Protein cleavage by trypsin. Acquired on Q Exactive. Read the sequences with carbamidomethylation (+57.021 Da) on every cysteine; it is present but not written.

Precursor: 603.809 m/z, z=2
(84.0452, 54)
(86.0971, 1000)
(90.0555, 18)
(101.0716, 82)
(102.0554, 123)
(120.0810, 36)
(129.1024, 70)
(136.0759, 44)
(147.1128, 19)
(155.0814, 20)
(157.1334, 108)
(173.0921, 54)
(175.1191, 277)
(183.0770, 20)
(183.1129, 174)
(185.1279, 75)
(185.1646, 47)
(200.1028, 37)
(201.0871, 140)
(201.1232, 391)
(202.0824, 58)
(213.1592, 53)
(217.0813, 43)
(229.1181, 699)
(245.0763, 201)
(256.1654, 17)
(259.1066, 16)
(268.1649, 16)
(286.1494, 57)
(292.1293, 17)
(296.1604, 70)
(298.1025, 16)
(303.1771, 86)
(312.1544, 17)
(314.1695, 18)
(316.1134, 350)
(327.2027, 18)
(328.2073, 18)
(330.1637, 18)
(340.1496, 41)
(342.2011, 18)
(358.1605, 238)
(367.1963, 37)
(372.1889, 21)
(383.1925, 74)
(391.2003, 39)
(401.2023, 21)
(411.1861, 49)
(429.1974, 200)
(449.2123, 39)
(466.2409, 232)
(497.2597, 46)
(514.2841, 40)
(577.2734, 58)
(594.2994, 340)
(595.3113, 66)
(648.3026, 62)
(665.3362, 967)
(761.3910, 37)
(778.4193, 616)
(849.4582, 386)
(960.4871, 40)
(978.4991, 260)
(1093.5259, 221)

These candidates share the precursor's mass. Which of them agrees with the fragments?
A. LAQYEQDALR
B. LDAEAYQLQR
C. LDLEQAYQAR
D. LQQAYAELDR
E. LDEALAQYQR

Final answer: E, LDEALAQYQR. Matched b and y ions: 3 for A, 7 for B, 5 for C, 2 for D and 12 for E.

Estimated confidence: very strong
Labelled peaks: 84.0452 immonium E-H2O | 86.0971 immonium L/I | 101.0716 immonium Q | 102.0554 immonium E | 136.0759 immonium Y | 157.1334 internal AL-CO | 173.0921 internal EA-CO | 175.1191 y1 | 183.0770 internal EA-H2O | 185.1279 internal AL | 200.1028 internal AQ | 201.0871 internal EA | 201.1232 a2 | 217.0813 internal DE-CO | 229.1181 b2 | 245.0763 internal DE | 256.1654 internal ALA | 286.1494 y2-NH3 | 292.1293 internal QY | 296.1604 internal EAL-H2O | 298.1025 internal DEA-H2O | 303.1771 y2 | 314.1695 internal EAL | 316.1134 internal DEA | 330.1637 a3 | 340.1496 b3-H2O | 358.1605 b3 | 401.2023 a4 | 411.1861 b4-H2O | 429.1974 b4 | 449.2123 y3-NH3 | 466.2409 y3 | 577.2734 y4-NH3 | 594.2994 y4 | 595.3113 b6-H2O | 665.3362 y5 | 761.3910 y6-NH3 | 778.4193 y6 | 849.4582 y7 | 960.4871 y8-H2O | 978.4991 y8 | 1093.5259 y9